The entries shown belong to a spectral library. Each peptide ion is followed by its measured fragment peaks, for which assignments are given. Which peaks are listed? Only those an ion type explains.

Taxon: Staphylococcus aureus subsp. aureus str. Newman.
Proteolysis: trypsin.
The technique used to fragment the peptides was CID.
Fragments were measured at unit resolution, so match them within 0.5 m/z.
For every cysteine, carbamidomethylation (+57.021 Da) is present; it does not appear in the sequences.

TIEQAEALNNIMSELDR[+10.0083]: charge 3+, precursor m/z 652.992
300.16 6 y2
413.24 9 y3
542.68 31 b10^2
551.35 8 y9^2
599.35 80 b11^2
607.64 10 y10^2
629.27 44 y5
634.33 20 y11-H2O^2
643.33 31 y11^2
672.27 14 b6
707.82 6 y12^2
726.44 8 b7-NH3
742.44 6 y6-H2O
743.46 13 b7 or y13^2
760.35 100 y6
772.90 6 b14^2
829.45 8 b15^2
856.60 9 b8
871.82 26 y15^2
970.53 6 b9
1084.57 28 b10
Conf.: very high, 99%

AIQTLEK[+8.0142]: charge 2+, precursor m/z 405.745
157.11 18 a2
185.10 18 b2
313.36 15 b3
396.48 96 p-H2O^2
498.36 17 y4
509.37 3 b5-H2O
608.43 9 y5-H2O
626.46 100 y5
656.51 6 b6
Conf.: very high, 99%

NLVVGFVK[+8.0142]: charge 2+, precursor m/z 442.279
155.17 4 y1
200.10 28 a2
228.08 29 b2
299.29 3 a3
327.23 30 b3
385.35 9 y7^2
426.33 7 b4
427.30 2 b4 isotope
433.72 43 p-H2O^2
458.36 13 y4
459.29 3 y4 isotope
557.38 62 y5
558.42 14 y5 isotope
656.52 100 y6
657.53 29 y6 isotope
Conf.: very high, 99%

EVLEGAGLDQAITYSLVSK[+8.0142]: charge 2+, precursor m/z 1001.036
541.47 26 y5
638.44 17 b7-H2O
656.44 13 b7
751.50 22 b8-H2O
769.45 21 b8
805.47 100 y7
806.47 21 y7 isotope
830.71 43 y16^2
886.99 43 y17^2
918.61 42 y8
919.65 20 y8 isotope
1117.54 31 y10
1196.77 33 b12
1197.77 19 b12 isotope
1232.74 99 y11
1233.80 52 y11 isotope
1345.94 18 y12
1402.86 76 y13
1403.80 48 y13 isotope
1455.86 20 y14-H2O
1530.92 48 y15
1531.89 38 y15 isotope
Conf.: very high, 99%

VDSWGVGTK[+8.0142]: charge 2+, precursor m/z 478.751
215.07 19 b2
313.26 11 y3
451.31 10 y5-H2O
527.32 9 b5-H2O
644.45 8 b6
655.45 29 y6
742.45 100 y7
857.50 20 y8
Conf.: very high, 98%